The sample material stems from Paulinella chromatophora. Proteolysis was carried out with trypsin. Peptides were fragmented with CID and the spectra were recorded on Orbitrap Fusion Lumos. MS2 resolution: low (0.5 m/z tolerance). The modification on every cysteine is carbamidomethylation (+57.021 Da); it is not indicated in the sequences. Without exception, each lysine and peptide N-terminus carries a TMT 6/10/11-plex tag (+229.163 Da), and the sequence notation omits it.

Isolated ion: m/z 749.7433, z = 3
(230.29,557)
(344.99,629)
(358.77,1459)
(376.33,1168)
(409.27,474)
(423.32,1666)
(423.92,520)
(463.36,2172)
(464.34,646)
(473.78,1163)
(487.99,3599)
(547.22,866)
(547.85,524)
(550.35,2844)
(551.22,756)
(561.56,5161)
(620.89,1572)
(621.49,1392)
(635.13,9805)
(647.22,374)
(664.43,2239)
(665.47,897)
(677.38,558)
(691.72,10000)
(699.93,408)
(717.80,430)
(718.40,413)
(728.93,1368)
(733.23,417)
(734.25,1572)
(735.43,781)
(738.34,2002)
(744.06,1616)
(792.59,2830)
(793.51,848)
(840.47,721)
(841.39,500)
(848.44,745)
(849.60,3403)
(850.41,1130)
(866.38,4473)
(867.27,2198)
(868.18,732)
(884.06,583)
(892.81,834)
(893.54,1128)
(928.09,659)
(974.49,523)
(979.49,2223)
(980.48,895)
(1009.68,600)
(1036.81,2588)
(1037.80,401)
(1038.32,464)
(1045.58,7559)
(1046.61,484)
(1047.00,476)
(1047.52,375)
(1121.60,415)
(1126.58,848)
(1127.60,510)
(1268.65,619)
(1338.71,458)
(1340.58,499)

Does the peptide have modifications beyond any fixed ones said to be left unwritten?
Modifications to report: none.

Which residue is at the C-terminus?
K, lysine.

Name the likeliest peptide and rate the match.
KEEEFFLDSNSSK
Confidence in the match: near certain

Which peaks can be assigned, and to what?
y1	376.33
y2	463.36
y3	550.35
y4	664.43
y6	866.38
y7	979.49
y8	1126.58
b2++	358.77
b3++	423.32
b4	974.49
b4++	487.99
b5	1121.60
b5++	561.56
b6	1268.65
b6++	635.13
b7++	691.72
b9++	792.59
b10++	849.60
b11++	892.81
y6-H2O	848.44
b10-H2O++	840.47
b11-H2O++	884.06
p-H2O+++	744.06
y2 isotope	464.34
y3 isotope	551.22
y4 isotope	665.47
y6 isotope	867.27
y7 isotope	980.48
y8 isotope	1127.60